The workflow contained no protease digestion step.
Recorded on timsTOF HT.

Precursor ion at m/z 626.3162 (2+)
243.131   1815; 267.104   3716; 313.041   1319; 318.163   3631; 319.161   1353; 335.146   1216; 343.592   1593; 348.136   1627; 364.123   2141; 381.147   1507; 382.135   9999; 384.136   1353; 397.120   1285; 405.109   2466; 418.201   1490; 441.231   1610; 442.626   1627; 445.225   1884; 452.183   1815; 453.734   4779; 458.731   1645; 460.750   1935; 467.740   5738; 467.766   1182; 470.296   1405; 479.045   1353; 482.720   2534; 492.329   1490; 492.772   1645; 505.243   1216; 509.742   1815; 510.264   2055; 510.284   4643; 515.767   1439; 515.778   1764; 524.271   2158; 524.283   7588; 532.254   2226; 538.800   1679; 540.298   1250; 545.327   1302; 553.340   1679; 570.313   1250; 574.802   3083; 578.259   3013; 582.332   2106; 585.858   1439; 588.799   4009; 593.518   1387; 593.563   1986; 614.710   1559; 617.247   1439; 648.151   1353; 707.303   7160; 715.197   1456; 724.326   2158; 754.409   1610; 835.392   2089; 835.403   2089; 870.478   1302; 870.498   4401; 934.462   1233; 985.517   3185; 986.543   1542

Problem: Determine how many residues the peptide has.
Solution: 11 residues long.

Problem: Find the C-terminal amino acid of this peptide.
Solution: Residue: glycine (G).

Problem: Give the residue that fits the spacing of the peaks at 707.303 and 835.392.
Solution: Measured gap 128.089 versus residue mass 128.095: a match to lysine (K).

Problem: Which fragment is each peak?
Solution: b2+ = 267.104, y3+ = 318.163, b3-H2O+ = 364.123, b3+ = 382.135, b7++ = 418.201, b8-H2O++ = 458.731, b8++ = 467.740, internal-EKVI = 470.296, b9-NH3++ = 515.767, b9++ = 524.271, y5+ = 545.327, b5+ = 578.259, b10++ = 588.799, b6+ = 707.303, b7+ = 835.392, y8+ = 870.498, b8+ = 934.462, y9+ = 985.517

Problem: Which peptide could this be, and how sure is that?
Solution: HEDPVEKVIEG (confidence 99%)

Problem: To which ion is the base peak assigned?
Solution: Assignment for m/z 382.135: b3+, i.e. the first 3 residues (HED), charge 1+.